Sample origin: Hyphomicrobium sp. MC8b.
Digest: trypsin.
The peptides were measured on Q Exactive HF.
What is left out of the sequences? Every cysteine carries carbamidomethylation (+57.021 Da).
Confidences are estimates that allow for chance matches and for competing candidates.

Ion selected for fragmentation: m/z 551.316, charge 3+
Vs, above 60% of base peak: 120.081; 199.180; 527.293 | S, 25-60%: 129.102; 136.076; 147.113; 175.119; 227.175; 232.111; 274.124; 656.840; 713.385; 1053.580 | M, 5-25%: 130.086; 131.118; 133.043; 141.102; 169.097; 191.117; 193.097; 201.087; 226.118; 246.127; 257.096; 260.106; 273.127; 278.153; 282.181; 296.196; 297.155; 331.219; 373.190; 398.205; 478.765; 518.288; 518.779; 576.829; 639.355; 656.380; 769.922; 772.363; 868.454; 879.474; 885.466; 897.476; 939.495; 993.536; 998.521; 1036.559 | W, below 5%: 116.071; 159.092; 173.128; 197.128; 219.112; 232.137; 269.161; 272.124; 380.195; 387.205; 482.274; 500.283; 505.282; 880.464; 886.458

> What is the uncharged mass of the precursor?
1650.926 Da, calculated as (m/z − 1.00728) × 3.

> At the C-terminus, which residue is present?
Arginine [R].

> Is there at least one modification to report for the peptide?
No modifications to list.

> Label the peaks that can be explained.
y1 +R 175.119, y2 +R 331.219, y5 +PVE 656.380, y9(2+) 478.765, y10 +P 1053.580, y10(2+) 527.293, y11(2+) +V 576.829, y12(2+) +C 656.840, y13(2+) +I 713.385, y14(2+) +L 769.922, b2 +IL 227.175, b4 +IC 500.283, y5-17 639.355, y8-17 868.454, y9-17 939.495, y10-17 1036.559, y10-18(2+) 518.288, y10-17(2+) 518.779, b4-18 482.274, a2 199.180, int. PA-28 141.102, int. PA 169.097, int. VP 197.128, int. PAG 226.118, int. CV-28 232.111, int. IC-28 246.127, int. CV 260.106, int. IC 274.124, int. PAGA 297.155, int. ICV 373.190, int. LIC 387.205, int. PAGAT 398.205, imm(C(cam)) 133.043

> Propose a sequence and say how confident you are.
1. ILICVPAGATPVERR	secure, 99%

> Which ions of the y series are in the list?
y1, y2, y5, y9, y10, y11, y12, y13 and y14.

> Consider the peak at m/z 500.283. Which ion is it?
What appears at m/z 500.283 is b4, namely the first 4 residues (ILIC), charge 1+.

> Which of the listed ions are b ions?
b2 and b4.

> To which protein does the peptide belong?
Cell shape-determining protein MreB (mreB, A0A1I7N3Y0, Hyphomicrobium facile), residues 108 to 122.